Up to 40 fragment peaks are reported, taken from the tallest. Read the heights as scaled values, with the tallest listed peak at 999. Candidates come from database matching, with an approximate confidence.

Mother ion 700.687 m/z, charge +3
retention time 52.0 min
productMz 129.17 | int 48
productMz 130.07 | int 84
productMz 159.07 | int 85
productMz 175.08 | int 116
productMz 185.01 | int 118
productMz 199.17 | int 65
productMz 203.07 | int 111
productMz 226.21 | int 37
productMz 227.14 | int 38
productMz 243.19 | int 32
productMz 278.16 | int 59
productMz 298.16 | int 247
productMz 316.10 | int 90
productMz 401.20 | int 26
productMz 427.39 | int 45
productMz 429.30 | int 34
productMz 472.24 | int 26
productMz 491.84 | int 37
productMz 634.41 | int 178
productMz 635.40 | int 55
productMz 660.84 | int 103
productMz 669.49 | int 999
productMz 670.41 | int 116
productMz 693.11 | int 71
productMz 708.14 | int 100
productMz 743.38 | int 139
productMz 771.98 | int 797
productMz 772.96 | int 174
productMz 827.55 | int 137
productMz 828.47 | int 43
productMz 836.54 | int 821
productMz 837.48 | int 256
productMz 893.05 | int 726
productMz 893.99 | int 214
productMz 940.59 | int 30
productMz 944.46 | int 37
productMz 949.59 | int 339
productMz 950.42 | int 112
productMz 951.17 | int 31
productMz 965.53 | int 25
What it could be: {"TTLLEGFAGVEEAREQHGR": "very strong"}
Modified residues: none; Backbone bonds with an ion: 10 of 18; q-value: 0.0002; Protein match: Nuclear pore complex protein Nup214 (Nup214, Q80U93); Location: 764-782; Precursor neutral mass: 2099.039 Da; Stretches of unproven order: G9-E11, A13-G18
Matched peaks:
175.08 y1
427.39 y7^2
491.84 y8^2
634.41 y11^2
669.49 y12^2
743.38 y13^2
771.98 y14^2
836.54 y15^2
893.05 y16^2
949.59 y17^2
203.07 b2
316.10 b3
429.30 b4
965.53 y8-NH3
660.84 y12-H2O^2
827.55 y15-H2O^2
940.59 y17-H2O^2
298.16 b3-H2O
401.20 a4
185.01 b2-H2O or y3^2

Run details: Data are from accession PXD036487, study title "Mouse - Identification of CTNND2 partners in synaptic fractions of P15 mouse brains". The sample was taken from Mus musculus. The sample: strain: Swiss; material: brain synaptic membrane fraction; time: postnatal day 15. Protease: trypsin. For these measurements the instrument was Orbitrap Fusion and fragmentation was done by HCD. Fragment tolerance: 0.5 m/z.